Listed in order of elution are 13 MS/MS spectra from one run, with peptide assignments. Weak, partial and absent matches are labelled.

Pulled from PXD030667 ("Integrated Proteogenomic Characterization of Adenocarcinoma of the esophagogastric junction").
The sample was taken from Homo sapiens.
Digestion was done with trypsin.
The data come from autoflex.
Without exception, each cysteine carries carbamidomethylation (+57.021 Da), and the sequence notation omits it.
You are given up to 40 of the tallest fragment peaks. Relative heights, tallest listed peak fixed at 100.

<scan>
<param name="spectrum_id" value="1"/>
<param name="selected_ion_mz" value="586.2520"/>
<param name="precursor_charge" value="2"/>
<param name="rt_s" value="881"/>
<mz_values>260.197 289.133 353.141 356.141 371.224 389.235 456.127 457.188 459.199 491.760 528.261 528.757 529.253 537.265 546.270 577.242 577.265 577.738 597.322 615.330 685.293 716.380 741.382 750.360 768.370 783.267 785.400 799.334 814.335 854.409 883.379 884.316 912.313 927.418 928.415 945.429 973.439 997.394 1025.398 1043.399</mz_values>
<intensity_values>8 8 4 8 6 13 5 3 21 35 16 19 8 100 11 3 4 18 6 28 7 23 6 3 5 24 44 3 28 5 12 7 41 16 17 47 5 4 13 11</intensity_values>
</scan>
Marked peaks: 260.197: y(2); 289.133: b(2); 356.141: PEE internal; 371.224: y(3)-H2O; 389.235: y(3); 456.127: b(3); 457.188: TPEE internal; 459.199: b(4)-H3PO4; 537.265: precursor-H3PO4++; 577.242: precursor-H2O++; 577.738: precursor-NH3++; 597.322: y(5)-H2O; 615.330: y(5); 685.293: b(6)-H3PO4; 716.380: y(6); 783.267: b(6); 785.400: y(7)-H3PO4; 814.335: b(7)-H3PO4; 883.379: y(7); 884.316: a(7); 912.313: b(7); 927.418: b(8)-H3PO4; 928.415: b(8)-H3PO4 M+1; 945.429: y(8)-H3PO4; 1025.398: b(8); 1043.399: y(8)
ID: KCS(+79.97)TPEEIK
Certainty: probable, 95%
Mods: phosphorylation on S3 | Chemical formula: C45H79N12O20PS | Precursor neutral mass: 1170.489 Da | Residues whose order the peaks leave open: P5-E6

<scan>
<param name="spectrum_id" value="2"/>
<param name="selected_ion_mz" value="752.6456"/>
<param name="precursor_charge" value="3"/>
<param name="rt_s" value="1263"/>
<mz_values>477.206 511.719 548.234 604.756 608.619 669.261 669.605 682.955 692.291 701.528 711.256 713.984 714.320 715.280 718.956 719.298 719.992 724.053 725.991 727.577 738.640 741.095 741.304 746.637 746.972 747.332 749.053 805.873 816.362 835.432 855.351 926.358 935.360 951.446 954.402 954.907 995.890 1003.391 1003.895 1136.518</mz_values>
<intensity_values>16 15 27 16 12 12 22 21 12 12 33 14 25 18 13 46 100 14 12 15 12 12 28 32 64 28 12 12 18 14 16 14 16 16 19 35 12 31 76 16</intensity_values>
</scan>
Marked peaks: 477.206: b(8)++; 511.719: b(9)-H3PO4++; 548.234: b(4); 604.756: b(10)-H3PO4++; 669.261: y(17)+++; 711.256: b(11)++; 746.637: precursor-H2O+++; 746.972: precursor-NH3+++; 926.358: y(16)-NH3++; 954.402: y(17)-H3PO4++; 954.907: y(17)-H3PO4++ M+1; 1003.391: y(17)++; 1136.518: y(10)
ID: LHHCPGNHS(+79.97)WDSTISGSQR
Certainty: probable, 90%
Mods: phosphorylation on S9 | Chemical formula: C90H135N32O33PS | Precursor neutral mass: 2254.915 Da | Residues whose order the peaks leave open: L1-H2, H3-C4, P5-H8, W10-D11, S12-R19

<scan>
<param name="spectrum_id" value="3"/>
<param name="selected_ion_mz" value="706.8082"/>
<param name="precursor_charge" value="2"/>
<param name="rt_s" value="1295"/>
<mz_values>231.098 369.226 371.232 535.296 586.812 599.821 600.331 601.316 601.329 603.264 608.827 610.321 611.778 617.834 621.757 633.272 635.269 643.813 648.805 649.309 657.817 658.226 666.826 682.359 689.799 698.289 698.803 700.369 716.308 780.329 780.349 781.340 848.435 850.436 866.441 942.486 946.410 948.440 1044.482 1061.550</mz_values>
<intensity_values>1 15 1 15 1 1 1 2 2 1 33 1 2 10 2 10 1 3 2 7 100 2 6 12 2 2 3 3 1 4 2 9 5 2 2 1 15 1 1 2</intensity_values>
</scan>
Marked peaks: 369.226: y(3); 535.296: y(5)-H3PO4; 621.757: y(10)++; 633.272: y(5); 657.817: precursor-H3PO4++; 682.359: b(7)-H3PO4; 698.289: precursor-NH3++; 716.308: y(6)-H3PO4; 780.349: b(7); 946.410: b(9)-H3PO4
ID: GLSGQRT(+79.97)PS(+79.97)PPR
Certainty: favoured, 75%
Also possible: GLS(+79.97)GQRTPS(+79.97)PPR (outside chance, 15%)
Same sequence; the site is what is uncertain.
Precursor neutral mass: 1411.602 Da

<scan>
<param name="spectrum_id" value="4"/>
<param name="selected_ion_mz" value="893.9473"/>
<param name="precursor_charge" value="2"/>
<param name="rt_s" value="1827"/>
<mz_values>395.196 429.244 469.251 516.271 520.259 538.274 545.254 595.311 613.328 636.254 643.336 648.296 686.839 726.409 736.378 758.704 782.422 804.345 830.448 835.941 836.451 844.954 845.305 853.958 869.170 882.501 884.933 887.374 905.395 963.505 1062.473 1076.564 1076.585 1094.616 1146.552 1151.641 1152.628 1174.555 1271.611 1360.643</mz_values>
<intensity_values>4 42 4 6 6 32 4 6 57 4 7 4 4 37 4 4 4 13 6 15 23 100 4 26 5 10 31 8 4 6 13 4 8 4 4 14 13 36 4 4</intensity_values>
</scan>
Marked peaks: 429.244: y(4); 469.251: b(5); 516.271: y(5); 538.274: b(6)-H3PO4; 595.311: y(6)-H2O; 613.328: y(6); 636.254: b(6); 726.409: y(7); 804.345: b(8); 844.954: precursor-H3PO4++; 882.501: y(9); 884.933: precursor-H2O++; 887.374: b(9)-H2O; 905.395: b(9); 963.505: b(11)-H3PO4; 1076.585: b(12)-H3PO4; 1151.641: y(12); 1174.555: b(12); 1271.611: b(13)
ID: RGAPSS(+79.97)PATGVLPSPQGK
Certainty: probable, 85%
Also possible: other (outside chance, 15%)
Mods: phosphorylation on S6 | Chemical formula: C73H124N23O27P | Precursor neutral mass: 1785.880 Da | Residues whose order the peaks leave open: R1-S5, P7-A8, G10-V11, P15-K18

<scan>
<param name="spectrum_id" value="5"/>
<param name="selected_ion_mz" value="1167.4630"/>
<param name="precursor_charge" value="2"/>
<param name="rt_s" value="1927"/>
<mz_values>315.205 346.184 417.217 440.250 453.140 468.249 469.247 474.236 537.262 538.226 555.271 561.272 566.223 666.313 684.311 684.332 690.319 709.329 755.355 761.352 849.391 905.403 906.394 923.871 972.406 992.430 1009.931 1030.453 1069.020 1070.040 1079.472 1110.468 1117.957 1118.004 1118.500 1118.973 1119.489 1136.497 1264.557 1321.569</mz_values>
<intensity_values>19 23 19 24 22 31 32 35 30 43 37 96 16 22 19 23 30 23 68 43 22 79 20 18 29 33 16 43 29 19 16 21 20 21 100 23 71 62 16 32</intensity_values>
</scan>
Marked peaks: 346.184: y(4); 417.217: y(5); 453.140: b(4); 468.249: b(5)-H3PO4; 474.236: y(6); 538.226: a(5); 555.271: b(6)-H3PO4; 561.272: y(7); 566.223: b(5); 684.311: b(7)-H3PO4; 690.319: y(8); 755.355: b(8)-H3PO4; 761.352: y(9); 905.403: y(11); 972.406: b(10)-H3PO4; 992.430: y(12); 1079.472: y(13); 1118.500: precursor-H3PO4++; 1136.497: y(14); 1264.557: y(16); 1321.569: y(17)
ID: S(+79.97)LDGLSEACGGAGSSGSAESGAGGGR
Certainty: probable, 90%
Also possible: SLDGLS(+79.97)EACGGAGSSGSAESGAGGGR (outside chance, 5%)
Same sequence; the site is what is uncertain.
Mods: phosphorylation on S1 | Chemical formula: C85H141N30O43PS | Precursor neutral mass: 2332.911 Da | Residues whose order the peaks leave open: S1-G4, S6-C9, G11-A12, G16-S17, G23-R26

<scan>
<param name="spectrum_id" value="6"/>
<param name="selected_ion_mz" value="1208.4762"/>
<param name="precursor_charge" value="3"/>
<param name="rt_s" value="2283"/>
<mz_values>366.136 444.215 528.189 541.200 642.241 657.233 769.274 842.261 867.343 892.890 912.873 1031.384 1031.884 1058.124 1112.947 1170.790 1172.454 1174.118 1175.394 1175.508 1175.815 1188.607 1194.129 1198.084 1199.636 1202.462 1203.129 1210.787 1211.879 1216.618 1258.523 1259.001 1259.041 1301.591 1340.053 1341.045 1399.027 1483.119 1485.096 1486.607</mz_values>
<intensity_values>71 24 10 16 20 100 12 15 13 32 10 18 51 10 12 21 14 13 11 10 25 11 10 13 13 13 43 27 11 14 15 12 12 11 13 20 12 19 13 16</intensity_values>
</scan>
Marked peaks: 444.215: y(4); 541.200: b(6); 642.241: b(7); 769.274: y(7); 1175.815: precursor-H3PO4+++; 1202.462: precursor-H2O+++; 1341.045: y(25)++
ID: DSGHGSTSVDSEGFSIPDTGSHCSSEYAASS(+79.97)PGDR
Certainty: uncertain, 50%
Also possible: DSGHGSTSVDSEGFSIPDTGSHCSSEYAAS(+79.97)SPGDR (outside chance, 5%); other (uncertain, 45%)
Same sequence; the site is what is uncertain.
Precursor neutral mass: 3622.407 Da

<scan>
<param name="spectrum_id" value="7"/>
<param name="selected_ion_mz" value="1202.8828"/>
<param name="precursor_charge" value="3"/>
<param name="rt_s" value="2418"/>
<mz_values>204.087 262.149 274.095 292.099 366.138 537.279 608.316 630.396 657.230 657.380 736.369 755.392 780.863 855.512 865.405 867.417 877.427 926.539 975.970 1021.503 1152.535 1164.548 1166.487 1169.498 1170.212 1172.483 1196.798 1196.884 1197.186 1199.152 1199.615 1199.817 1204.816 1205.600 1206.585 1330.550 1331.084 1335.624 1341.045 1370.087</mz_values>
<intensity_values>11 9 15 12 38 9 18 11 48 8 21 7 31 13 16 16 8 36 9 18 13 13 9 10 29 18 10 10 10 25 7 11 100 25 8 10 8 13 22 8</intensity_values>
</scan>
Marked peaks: 262.149: y(2); 537.279: y(4); 608.316: y(5); 630.396: b(6); 736.369: y(7); 780.863: y(15)++; 855.512: b(8); 865.405: y(8); 867.417: b(16)-NH3++; 926.539: b(9); 1021.503: y(10); 1152.535: b(21)-H3PO4++; 1170.212: precursor-H3PO4+++; 1196.884: precursor-H2O+++; 1197.186: precursor-NH3+++; 1205.600: y(12); 1341.045: y(24)++
ID: KLPPPPPQAPPEEENES(+79.97)EPEEPSGVEGAAFQSR
Certainty: probable, 90%
Mods: phosphorylation on S17 | Chemical formula: C153H233N40O59P | Precursor neutral mass: 3605.627 Da | Residues whose order the peaks leave open: K1-P6, P7-Q8, P10-E18, P19-E21, P22-S23, G24-V25, G27-A28, F30-Q31, S32-R33

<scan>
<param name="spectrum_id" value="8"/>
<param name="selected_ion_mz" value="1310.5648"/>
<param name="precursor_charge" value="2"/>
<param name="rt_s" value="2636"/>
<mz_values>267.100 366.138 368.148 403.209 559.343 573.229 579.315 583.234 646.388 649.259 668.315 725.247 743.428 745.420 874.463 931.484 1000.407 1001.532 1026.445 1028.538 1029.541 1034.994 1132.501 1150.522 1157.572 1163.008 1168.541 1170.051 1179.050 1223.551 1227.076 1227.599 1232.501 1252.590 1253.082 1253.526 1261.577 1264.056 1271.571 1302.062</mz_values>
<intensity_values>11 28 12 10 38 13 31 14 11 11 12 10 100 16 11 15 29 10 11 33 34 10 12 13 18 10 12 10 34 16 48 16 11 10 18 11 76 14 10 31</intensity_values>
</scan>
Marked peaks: 368.148: b(5)-H3PO4; 559.343: y(5); 583.234: b(7)-H3PO4; 646.388: y(6); 743.428: y(7); 874.463: y(8); 931.484: y(9); 1000.407: b(11)-H3PO4; 1028.538: y(10); 1029.541: y(10) M+1; 1157.572: y(11); 1170.051: y(23)-NH3++; 1227.076: y(24)++; 1261.577: precursor-H3PO4++; 1302.062: precursor-NH3++
ID: S(+79.97)PGSGSQSSGWHEVEPGMPSPTTLK
Certainty: favoured, 80%
Also possible: other (outside chance, 20%)
Precursor neutral mass: 2619.115 Da

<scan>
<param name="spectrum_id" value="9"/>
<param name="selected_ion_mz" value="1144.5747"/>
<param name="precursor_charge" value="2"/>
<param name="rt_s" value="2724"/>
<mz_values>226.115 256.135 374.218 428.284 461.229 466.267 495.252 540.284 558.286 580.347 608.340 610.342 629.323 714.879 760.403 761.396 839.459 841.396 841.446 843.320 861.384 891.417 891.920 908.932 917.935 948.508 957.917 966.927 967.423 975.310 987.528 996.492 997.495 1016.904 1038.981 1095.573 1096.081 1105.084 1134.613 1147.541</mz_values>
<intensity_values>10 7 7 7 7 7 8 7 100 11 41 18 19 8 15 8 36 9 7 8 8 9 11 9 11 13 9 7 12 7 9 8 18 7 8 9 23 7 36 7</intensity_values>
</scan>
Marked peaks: 226.115: b(3); 461.229: y(4); 466.267: PLTPG internal; 540.284: y(5)-H2O; 558.286: y(5); 608.340: b(7); 629.323: y(6); 714.879: y(14)-H3PO4++; 839.459: y(8); 841.446: b(10)-H2O; 891.417: y(17)++; 891.920: y(17)++ M+1; 987.528: b(11); 996.492: y(19)++; 1095.573: precursor-H3PO4++; 1096.081: precursor-H3PO4++ M+1; 1134.613: y(11)
ID: GPAAPLTPGPQS(+79.97)PPTPLAPGQEK
Certainty: secure, 98%
Mods: phosphorylation on S12 | Chemical formula: C99H159N26O34P | Precursor neutral mass: 2287.135 Da | Residues whose order the peaks leave open: G1-A3, P5-L6, P8-Q11, P13-T15, P16-L17, G20-K23

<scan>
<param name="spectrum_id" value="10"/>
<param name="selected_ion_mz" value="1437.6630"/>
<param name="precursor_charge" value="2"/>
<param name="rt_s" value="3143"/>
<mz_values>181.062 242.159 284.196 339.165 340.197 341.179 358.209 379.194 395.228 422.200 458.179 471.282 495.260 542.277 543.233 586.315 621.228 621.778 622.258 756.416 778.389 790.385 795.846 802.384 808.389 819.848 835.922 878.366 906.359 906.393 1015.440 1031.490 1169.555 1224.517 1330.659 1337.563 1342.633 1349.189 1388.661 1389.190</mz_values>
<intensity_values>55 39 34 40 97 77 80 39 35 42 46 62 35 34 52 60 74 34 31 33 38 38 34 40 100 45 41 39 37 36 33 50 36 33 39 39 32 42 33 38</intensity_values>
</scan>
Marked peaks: nothing assigned
ID: unassigned
Precursor neutral mass: 2873.311 Da

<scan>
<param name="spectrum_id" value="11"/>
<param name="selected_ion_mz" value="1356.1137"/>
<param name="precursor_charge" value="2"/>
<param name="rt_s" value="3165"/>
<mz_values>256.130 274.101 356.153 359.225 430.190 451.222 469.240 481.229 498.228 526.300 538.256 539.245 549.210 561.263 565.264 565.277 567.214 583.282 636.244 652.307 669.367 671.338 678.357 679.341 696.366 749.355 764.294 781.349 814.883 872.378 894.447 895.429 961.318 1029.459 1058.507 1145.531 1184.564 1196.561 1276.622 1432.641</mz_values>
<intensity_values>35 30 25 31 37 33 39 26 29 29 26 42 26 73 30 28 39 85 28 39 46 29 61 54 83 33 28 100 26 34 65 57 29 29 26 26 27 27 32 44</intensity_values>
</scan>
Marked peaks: 356.153: b(4)-H3PO4; 469.240: b(5)-H3PO4; 549.210: b(5)-H2O; 561.263: y(5); 567.214: b(5); 583.282: b(6)-H3PO4; 696.366: b(7)-H3PO4; 781.349: y(7); 894.447: y(8); 1184.564: y(22)-H2O++; 1432.641: y(13)
ID: S(+79.97)TGQLNLSTSPINSSSYLGYNSNAR
Certainty: favoured, 75%
Also possible: ST(+79.97)GQLNLSTSPINSSSYLGYNSNAR (outside chance, 15%)
Same sequence; the site is what is uncertain.
Precursor neutral mass: 2710.213 Da

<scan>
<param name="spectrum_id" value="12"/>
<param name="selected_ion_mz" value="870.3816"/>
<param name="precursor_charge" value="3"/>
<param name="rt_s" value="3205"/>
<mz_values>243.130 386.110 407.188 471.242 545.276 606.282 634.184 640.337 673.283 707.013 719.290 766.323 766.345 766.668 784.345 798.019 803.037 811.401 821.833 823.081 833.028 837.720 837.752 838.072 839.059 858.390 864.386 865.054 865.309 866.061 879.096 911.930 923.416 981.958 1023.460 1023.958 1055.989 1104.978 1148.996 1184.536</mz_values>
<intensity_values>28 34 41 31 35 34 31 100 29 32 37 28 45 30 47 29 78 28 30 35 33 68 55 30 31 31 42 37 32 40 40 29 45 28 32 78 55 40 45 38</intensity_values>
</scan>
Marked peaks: 243.130: b(2); 471.242: EDLL internal; 640.337: y(12)-NH3++; 766.323: b(7); 837.720: precursor-H3PO4+++; 864.386: precursor-H2O+++; 1023.460: y(19)++; 1023.958: y(19)++ M+1; 1055.989: y(20)-H3PO4++; 1104.978: y(20)++
ID: LEASYSDS(+79.97)PPGEEDLLVHVAEGSK
Certainty: uncertain, 45%
Also possible: LEASYSDSPPGEEDLLVHVAEGS(+79.97)K (outside chance, 15%); other (uncertain, 40%)
Same sequence; the site is what is uncertain.
Precursor neutral mass: 2608.123 Da

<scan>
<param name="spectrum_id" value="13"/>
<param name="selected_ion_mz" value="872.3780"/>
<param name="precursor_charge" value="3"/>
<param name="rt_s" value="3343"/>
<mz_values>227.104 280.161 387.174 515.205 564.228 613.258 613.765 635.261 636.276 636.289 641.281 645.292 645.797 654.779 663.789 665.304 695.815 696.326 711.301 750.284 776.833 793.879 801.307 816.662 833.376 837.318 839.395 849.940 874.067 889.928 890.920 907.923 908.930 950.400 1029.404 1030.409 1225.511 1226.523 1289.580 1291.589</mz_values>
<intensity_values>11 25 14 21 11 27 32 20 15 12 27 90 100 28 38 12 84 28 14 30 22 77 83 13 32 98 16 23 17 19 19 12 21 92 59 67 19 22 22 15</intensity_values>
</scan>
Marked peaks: 227.104: PE internal; 515.205: b(8)++; 613.258: b(10)++; 613.765: b(10)++ M+1; 635.261: y(5); 636.289: y(11)-H2O++; 641.281: b(5); 645.292: y(11)++; 645.797: y(11)++ M+1; 654.779: b(11)-H2O++; 663.789: b(11)++; 695.815: y(12)++; 750.284: y(6); 776.833: b(13)++; 793.879: y(14)++; 801.307: b(6); 833.376: b(14)++; 837.318: y(7); 889.928: b(15)++; 907.923: y(16)++; 950.400: y(8); 1029.404: b(8); 1030.409: b(8) M+1; 1225.511: b(10); 1226.523: b(10) M+1; 1289.580: y(11)
ID: RGS(+79.97)LFCPMPVTPEILSDSEEDR
Certainty: probable, 90%
Mods: phosphorylation on S3 | Chemical formula: C107H172N29O41PS2 | Precursor neutral mass: 2614.112 Da | Residues whose order the peaks leave open: R1-F5, P7-M8, P9-V10, P12-E13, S18-R22